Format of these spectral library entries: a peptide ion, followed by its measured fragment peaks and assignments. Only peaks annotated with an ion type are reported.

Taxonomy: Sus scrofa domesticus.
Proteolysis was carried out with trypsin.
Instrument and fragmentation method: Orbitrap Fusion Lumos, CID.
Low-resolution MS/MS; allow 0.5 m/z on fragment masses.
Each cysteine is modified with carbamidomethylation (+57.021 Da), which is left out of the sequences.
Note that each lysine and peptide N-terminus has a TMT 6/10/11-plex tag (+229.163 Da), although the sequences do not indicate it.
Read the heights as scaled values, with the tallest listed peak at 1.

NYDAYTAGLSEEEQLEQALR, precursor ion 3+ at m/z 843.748
<peaks>
288.15 ... 0.09 y2
359.17 ... 0.14 y3
487.21 ... 0.25 y4
488.25 ... 0.10 y4 M+1
616.24 ... 0.21 y5
643.44 ... 0.08 b10++
729.28 ... 0.08 y6
856.29 ... 0.12 b5
857.35 ... 0.12 y7
858.31 ... 0.08 y7 M+1
957.72 ... 0.56 b15++
986.48 ... 0.07 y8
1022.03 ... 0.18 b16++
1028.42 ... 0.18 b7
1085.51 ... 0.08 b8
1178.48 ... 1.00 b19++
1198.55 ... 0.18 b9
</peaks>
Chance of being right: 99%

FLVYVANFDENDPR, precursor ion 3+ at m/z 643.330
<peaks>
272.19 ... 0.41 y2
501.22 ... 0.39 y4
503.86 ... 0.20 y8++
518.80 ... 0.32 b7++
539.21 ... 0.17 y9++
592.39 ... 1.00 b8++
630.31 ... 0.15 y5
745.41 ... 0.65 y6
752.37 ... 0.47 b4
851.56 ... 0.49 b5
1006.39 ... 0.23 y8
</peaks>
Chance of being right: 99%